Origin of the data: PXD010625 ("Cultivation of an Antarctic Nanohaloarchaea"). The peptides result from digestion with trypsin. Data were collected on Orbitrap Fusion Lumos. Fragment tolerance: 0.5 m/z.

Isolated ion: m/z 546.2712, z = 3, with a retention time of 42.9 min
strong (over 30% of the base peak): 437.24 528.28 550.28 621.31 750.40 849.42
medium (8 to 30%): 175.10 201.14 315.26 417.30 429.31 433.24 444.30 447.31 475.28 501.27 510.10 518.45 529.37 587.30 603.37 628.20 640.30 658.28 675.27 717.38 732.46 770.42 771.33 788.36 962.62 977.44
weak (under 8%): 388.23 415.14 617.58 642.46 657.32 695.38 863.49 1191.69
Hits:
* AENMSAALVEALFDR (prob. 0.99)
Molecular formula: C70H113N19O24S
Theoretical neutral mass: 1635.7927 Da
Cleavages seen: 10 of 14
Observed mass: 1635.792 Da
Residues whose order the peaks leave open: A1-E2, S5-A7, F13-D14
Peaks accounted for: y1 = 175.10; b2 = 201.14; b3 = 315.26; y3 = 437.24; b9^2 = 444.30; y4 = 550.28; y11-18^2 or b6-17 = 587.30; y5-18 = 603.37; y5 = 621.31; b7-18 = 657.32; b7-17 = 658.28; b7 = 675.27; y6 = 750.40; b8-18 = 770.42; b8-18 13C = 771.33; b8 = 788.36; y7 = 849.42; y8 = 962.62; y11 = 1191.69